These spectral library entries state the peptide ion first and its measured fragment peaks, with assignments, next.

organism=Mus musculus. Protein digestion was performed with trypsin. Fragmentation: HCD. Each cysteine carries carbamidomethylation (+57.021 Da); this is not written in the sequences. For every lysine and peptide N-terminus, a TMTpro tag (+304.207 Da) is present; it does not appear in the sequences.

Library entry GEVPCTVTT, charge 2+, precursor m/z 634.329
120.065	5	y1
139.087	2	?
155.118	2	?
159.076	2	?
167.081	4	?
173.128	5	int TV-CO
185.092	9	?
201.123	7	int TV
203.103	13	y2-H2O
221.113	17	y2
224.103	1	?
230.096	4	int PC-CO
240.134	1	?
250.119	22	?
258.091	7	int PC
268.129	7	?
284.160	3	?
302.171	4	y3-H2O
331.144	1	?
341.128	12	int PCT-H2O
344.203	4	?
359.138	5	int PCT
362.237	1	b1
378.714	2	?
403.218	1	y4-H2O
420.233	2	?
420.734	6	?
429.238	2	?
429.739	4	?
430.212	1	?
440.196	2	?
455.769	1	?
456.272	3	?
458.206	2	int VPCT
463.283	2	a2
491.278	25	b2
515.773	1	?
541.245	1	?
560.279	1	?
562.352	9	a3
572.336	1	b3-H2O
575.302	4	?
589.346	2	?
590.346	100	b3
616.821	3	?
625.826	1	?
678.311	2	y6
679.317	2	?
756.421	6	?
757.424	8	?
819.437	2	a5
820.438	3	?
840.460	1	?
847.429	6	b5
848.433	11	?
857.468	1	?
858.472	2	?
904.448	1	?
905.449	3	?
921.486	2	?
930.467	10	b6-H2O
931.470	26	?
948.477	6	b6
949.480	17	?
1004.522	2	?
1020.552	3	?
1030.538	5	?
1047.545	3	b7
1048.548	12	?
Conf.: 0.99

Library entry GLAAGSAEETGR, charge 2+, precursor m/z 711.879
135.960	1	?
140.292	1	?
140.399	2	?
140.403	4	?
140.514	2	?
140.626	2	?
140.737	3	?
140.849	2	?
140.960	2	?
158.092	4	y1-NH3
172.108	1	?
175.119	8	y1
186.370	1	?
198.087	2	?
201.087	2	?
215.114	2	y2-NH3
230.169	6	?
232.140	4	y2
233.180	3	?
244.289	1	?
247.279	1	?
268.538	1	?
289.163	2	?
305.215	3	whole tag
309.201	1	?
312.494	1	?
316.162	4	y3-NH3
333.188	16	y3
362.235	9	b1
368.193	1	?
381.227	1	?
407.742	1	?
417.246	2	?
447.326	4	a2
462.230	9	y4
475.320	8	b2
540.921	1	?
546.357	11	b3
617.392	6	b4
662.310	2	y6
669.336	1	?
674.414	3	b5
681.361	1	?
690.365	5	?
694.369	2	?
697.375	2	?
703.374	10	?
743.434	2	b6-H2O
749.345	2	y7
761.228	1	?
761.448	5	b6
789.338	1	y8-NH3
805.491	2	?
806.364	4	y8
807.365	9	?
832.481	3	b7
833.487	4	?
877.400	5	y9
878.403	9	?
948.434	5	y10
949.440	13	?
961.525	6	b8
962.526	10	?
1061.522	2	y11
1062.522	6	?
1090.570	3	b9
1091.573	11	?
1107.511	2	?
1118.543	2	?
1119.546	6	?
1191.577	7	?
1192.600	5	?
1194.587	11	?
1219.593	1	?
1223.619	1	?
1244.598	2	?
1245.595	10	?
1246.486	2	?
1248.605	7	?
1261.618	8	?
1262.616	52	?
1263.617	100	?
1265.627	48	?
1266.627	64	?
1268.634	46	?
1291.615	4	?
1292.617	5	?
1293.616	5	?
Conf.: 0.99

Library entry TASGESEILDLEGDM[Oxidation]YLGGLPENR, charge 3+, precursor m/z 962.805
120.081	13	?
136.076	21	imm Y
158.092	11	y1-NH3
168.113	25	?
175.119	47	y1
179.049	18	?
197.129	8	?
199.071	13	?
201.123	12	?
225.123	8	?
227.102	12	?
229.118	13	?
232.141	9	?
233.180	9	?
241.082	11	?
243.098	29	?
243.134	19	?
244.093	13	?
259.093	21	?
288.203	8	?
289.162	14	y2
320.091	9	int GDM[Oxidation]
321.210	13	?
328.186	9	?
342.202	12	int ILD
356.181	33	?
372.151	12	?
372.177	17	?
406.264	8	b1
418.298	8	?
451.320	50	?
474.734	11	?
475.227	12	?
477.300	10	b2
483.740	11	?
485.223	33	?
498.232	12	y4-NH3
515.257	100	y4
564.333	11	b3
580.261	21	?
614.265	24	?
628.340	15	y5
630.283	14	?
633.296	15	?
685.362	16	y6
689.357	11	?
694.410	12	?
695.332	13	?
697.435	43	?
704.461	64	?
730.407	8	?
742.382	48	y7
750.395	33	b5
794.405	33	?
796.372	10	?
802.443	8	?
817.547	9	?
819.416	13	b6-H2O
837.425	11	b6
841.980	8	?
855.468	17	y8
882.549	28	?
883.552	36	?
890.432	10	?
907.487	52	?
966.468	80	b7
997.576	25	?
998.579	40	?
1006.556	41	?
1018.534	13	y9
1019.474	17	?
1079.556	36	b8
1095.593	12	?
1110.662	13	?
1111.663	21	?
1172.685	48	?
1182.536	13	?
1192.641	30	b9
1211.709	43	?
1212.710	68	?
1273.613	23	y12-CH4SO
1285.773	11	?
1292.651	8	?
1298.672	14	?
1307.668	31	b10
1310.783	9	?
1311.782	25	?
1337.613	20	y12
1340.608	28	?
1402.656	9	y13-CH4SO
1420.745	22	b11
1439.827	9	?
1440.827	19	?
1441.655	31	?
1515.752	8	y14-CH4SO
1516.740	11	?
1549.794	19	b12
1554.736	10	?
1569.870	12	?
1721.843	8	b14
Conf.: 0.99

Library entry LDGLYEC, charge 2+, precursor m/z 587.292
120.081	16	?
136.076	63	imm Y
136.080	3	?
152.512	2	?
155.162	2	?
162.022	22	?
166.086	5	?
168.113	10	?
175.119	2	?
179.048	85	y1
181.060	15	?
186.263	2	?
199.072	2	?
202.061	2	?
212.103	10	?
230.113	2	?
230.170	3	?
232.176	2	?
240.098	10	?
244.075	5	?
245.059	2	?
263.102	2	?
265.118	3	int YE-CO
267.133	5	?
272.069	3	?
279.134	5	?
281.113	5	?
290.080	63	y2-H2O
293.112	10	int YE
305.214	6	whole tag
308.091	14	y2
320.124	5	?
321.209	3	?
388.288	4	?
390.304	3	a1
396.138	3	?
404.282	2	?
418.298	6	b1
450.315	3	?
451.319	24	?
467.314	4	?
471.154	6	y3
479.350	2	?
509.224	3	?
522.357	3	?
533.325	21	b2
537.283	3	?
550.388	4	?
552.367	3	?
557.334	2	?
564.406	3	?
564.791	3	?
578.820	2	?
590.346	37	b3
593.393	6	?
630.380	4	?
665.440	2	?
675.436	33	a4
703.430	100	b4
706.377	3	?
707.381	4	?
722.435	4	?
780.460	4	?
789.414	5	?
806.421	2	?
807.424	6	?
808.426	11	?
835.519	3	?
838.497	15	a5
866.493	46	b5
893.541	2	?
906.486	2	?
907.490	2	?
934.587	18	?
967.541	8	a6
995.536	31	b6
1184.480	2	?
Conf.: 0.98

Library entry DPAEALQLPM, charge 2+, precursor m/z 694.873
150.058	2	y1
153.102	1	?
157.133	3	int AL-CO
183.149	2	int LP-CO
185.128	4	int AL
201.087	2	int AE
201.105	1	?
211.144	2	int LP
214.155	3	int LQ-CO
242.150	10	int LQ
247.111	100	y2
259.151	1	?
294.669	6	?
298.140	2	int PAE
313.187	3	int ALQ
359.190	28	?
369.177	1	int PAEA
394.709	22	?
420.241	33	b1
451.251	4	?
517.294	5	b2
560.336	1	a3
571.823	3	?
588.331	17	b3
610.319	2	int PAEALQ
689.379	2	a4
717.373	44	b4
723.402	2	?
760.415	3	a5
770.399	2	b5-H2O
787.408	2	?
788.410	91	b5
873.499	3	a6
883.486	1	b6-H2O
901.495	36	b6
918.521	6	?
1001.558	6	a7
1011.540	1	b7-H2O
1029.553	52	b7
1098.648	4	?
1114.641	3	a8
1142.637	24	b8
Conf.: 0.99